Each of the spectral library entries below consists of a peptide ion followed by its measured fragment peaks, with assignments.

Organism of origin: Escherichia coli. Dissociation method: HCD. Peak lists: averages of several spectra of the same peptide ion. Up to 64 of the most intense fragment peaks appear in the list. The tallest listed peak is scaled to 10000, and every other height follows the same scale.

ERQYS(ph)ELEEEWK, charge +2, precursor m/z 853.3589
<pre>
m/z=129.102, rel=1902, assignment=y1-H2O
m/z=130.086, rel=1586, assignment=y1-NH3
m/z=132.081, rel=176
m/z=136.062, rel=3132
m/z=136.075, rel=447, assignment=Imm-Y
m/z=147.113, rel=2393, assignment=y1
m/z=159.092, rel=3975, assignment=Imm-W
m/z=175.118, rel=591
m/z=204.133, rel=347
m/z=216.098, rel=414
m/z=226.117, rel=176
m/z=241.081, rel=216, assignment=int. EE-H2O
m/z=255.145, rel=193
m/z=259.092, rel=444, assignment=int. EE
m/z=261.126, rel=604
m/z=269.124, rel=479, assignment=b2-NH3
m/z=286.151, rel=452, assignment=b2
m/z=288.171, rel=501
m/z=298.154, rel=392
m/z=303.210, rel=313
m/z=303.230, rel=220
m/z=316.166, rel=579, assignment=y2-NH3
m/z=330.059, rel=313
m/z=333.191, rel=3970, assignment=y2
m/z=379.165, rel=176
m/z=400.254, rel=873
m/z=428.036, rel=696
m/z=444.223, rel=965, assignment=y3-H2O
m/z=462.233, rel=580, assignment=y3
m/z=508.004, rel=607
m/z=573.264, rel=311, assignment=y4-H2O
m/z=577.271, rel=351, assignment=b4
m/z=591.275, rel=701, assignment=y4
m/z=646.293, rel=504, assignment=b5-H3PO4
m/z=720.317, rel=519, assignment=y5
m/z=722.400, rel=190
m/z=731.320, rel=180, assignment=b11-H3PO4++
m/z=739.847, rel=605, assignment=y11-H3PO4++
m/z=755.381, rel=438
m/z=755.457, rel=802
m/z=773.388, rel=186
m/z=775.335, rel=551, assignment=b6-H3PO4
m/z=795.364, rel=2742
m/z=803.910, rel=700
m/z=804.368, rel=10000, assignment=precursor-H3PO4++
m/z=813.373, rel=1099
m/z=833.401, rel=291, assignment=y6
m/z=835.367, rel=175
m/z=836.352, rel=314
m/z=844.353, rel=1033, assignment=precursor-H2O++
m/z=870.411, rel=297
m/z=888.417, rel=674, assignment=b7-H3PO4
m/z=1017.461, rel=1357, assignment=b8-H3PO4
m/z=1054.528, rel=166
m/z=1118.511, rel=481
m/z=1128.487, rel=309
m/z=1146.503, rel=1528, assignment=b9-H3PO4
m/z=1247.551, rel=932
m/z=1257.537, rel=1061
m/z=1275.548, rel=3831, assignment=b10-H3PO4
m/z=1355.505, rel=236, assignment=b10-H2O
m/z=1373.525, rel=391, assignment=b10
m/z=1433.627, rel=404
m/z=1461.616, rel=927, assignment=b11-H3PO4
</pre>
P(correct): 0.99

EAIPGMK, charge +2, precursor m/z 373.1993
<pre>
m/z=102.055, rel=742, assignment=a1
m/z=104.053, rel=660, assignment=Imm-M
m/z=110.072, rel=440
m/z=111.045, rel=124
m/z=113.071, rel=141
m/z=115.087, rel=138
m/z=120.081, rel=739
m/z=127.087, rel=210, assignment=int. PG-CO
m/z=129.055, rel=183
m/z=129.103, rel=2615, assignment=y1-H2O
m/z=130.087, rel=1016, assignment=y1-NH3
m/z=136.076, rel=1559
m/z=143.118, rel=178
m/z=147.113, rel=2205, assignment=y1
m/z=155.082, rel=3586, assignment=int. PG
m/z=157.134, rel=312, assignment=int. AI-CO
m/z=158.093, rel=175
m/z=161.074, rel=165
m/z=169.134, rel=136
m/z=170.060, rel=148
m/z=173.092, rel=1453, assignment=a2
m/z=175.119, rel=858
m/z=183.077, rel=950, assignment=b2-H2O
m/z=183.113, rel=173
m/z=183.149, rel=242, assignment=int. IP-CO
m/z=185.129, rel=134, assignment=int. AI
m/z=187.145, rel=207
m/z=197.129, rel=156
m/z=199.181, rel=337
m/z=201.087, rel=1085, assignment=b2
m/z=201.124, rel=290
m/z=211.144, rel=152, assignment=int. IP
m/z=215.139, rel=152
m/z=216.618, rel=2539, assignment=y4++
m/z=221.129, rel=127
m/z=227.176, rel=180
m/z=244.166, rel=215
m/z=258.128, rel=440
m/z=260.143, rel=238, assignment=y2-H2O
m/z=260.197, rel=149
m/z=268.166, rel=920, assignment=int. IPG
m/z=270.976, rel=174
m/z=278.154, rel=1360, assignment=y2
m/z=285.010, rel=1082
m/z=286.122, rel=1331, assignment=int. PGM
m/z=287.007, rel=1792
m/z=288.203, rel=201
m/z=296.160, rel=160, assignment=b3-H2O
m/z=301.060, rel=142
m/z=302.802, rel=169
m/z=304.133, rel=517
m/z=335.175, rel=2515, assignment=y3
m/z=355.070, rel=1565
m/z=355.198, rel=269
m/z=357.033, rel=145
m/z=357.068, rel=1508
m/z=414.218, rel=462, assignment=y4-H2O
m/z=417.246, rel=157
m/z=432.228, rel=10000, assignment=y4
m/z=434.227, rel=166
m/z=472.818, rel=206
m/z=516.316, rel=131
m/z=545.312, rel=576, assignment=y5
m/z=616.348, rel=202, assignment=y6
</pre>
P(correct): 0.99

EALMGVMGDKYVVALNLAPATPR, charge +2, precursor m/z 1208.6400
<pre>
m/z=175.119, rel=2600, assignment=y1
m/z=201.087, rel=2744, assignment=b2
m/z=215.140, rel=1174
m/z=242.151, rel=1096
m/z=255.146, rel=1008, assignment=y2-NH3
m/z=272.172, rel=2621, assignment=y2
m/z=314.172, rel=3496, assignment=b3
m/z=343.199, rel=1118
m/z=406.232, rel=1314
m/z=470.261, rel=1406
m/z=484.223, rel=2303, assignment=b5-H2O
m/z=488.216, rel=1491
m/z=502.235, rel=1694, assignment=b5
m/z=541.311, rel=10000, assignment=y5
m/z=573.307, rel=1758, assignment=a6
m/z=583.292, rel=1494, assignment=b6-H2O
m/z=601.304, rel=3372, assignment=b6
m/z=612.349, rel=3406, assignment=y6
m/z=705.317, rel=1340
m/z=725.435, rel=1288, assignment=y7
m/z=839.475, rel=3822, assignment=y8
m/z=908.486, rel=1501, assignment=y17++
m/z=952.561, rel=2914, assignment=y9
m/z=986.546, rel=2261, assignment=y19++
m/z=987.035, rel=2142, assignment=b19++
m/z=992.411, rel=2514
m/z=1023.596, rel=6073, assignment=y10
m/z=1052.061, rel=1762, assignment=y20++
m/z=1052.562, rel=2872, assignment=y20++ M+1
m/z=1108.596, rel=1950, assignment=y21++
m/z=1122.667, rel=5689, assignment=y11
m/z=1144.604, rel=1664
m/z=1177.098, rel=1174
m/z=1177.556, rel=2026, assignment=b11-H2O
m/z=1186.611, rel=1045
m/z=1187.632, rel=1085
m/z=1190.600, rel=1533
m/z=1191.597, rel=1998
m/z=1195.558, rel=2101, assignment=b11
m/z=1199.638, rel=6388, assignment=precursor-H2O++
m/z=1206.561, rel=2033
m/z=1221.739, rel=4474, assignment=y12
m/z=1294.630, rel=1886, assignment=b12
m/z=1295.613, rel=1612, assignment=b12 M+1
m/z=1305.605, rel=1632
m/z=1332.652, rel=965
m/z=1346.625, rel=1060
m/z=1384.800, rel=5614, assignment=y13
m/z=1393.689, rel=1197, assignment=b13
m/z=1394.665, rel=1666
m/z=1404.683, rel=1124
m/z=1445.652, rel=1095
m/z=1512.906, rel=2851, assignment=y14
m/z=1513.859, rel=3332
m/z=1627.894, rel=1505, assignment=y15
m/z=1653.859, rel=1641
m/z=1684.936, rel=5034, assignment=y16
m/z=1791.849, rel=1263
m/z=1815.979, rel=4542, assignment=y17
m/z=1816.974, rel=6158, assignment=y17 M+1
m/z=1875.964, rel=1039, assignment=b18
m/z=1876.977, rel=1388, assignment=b18 M+1
m/z=1972.061, rel=1841, assignment=y19
m/z=1973.077, rel=2495, assignment=y19 M+1
</pre>
P(correct): 0.99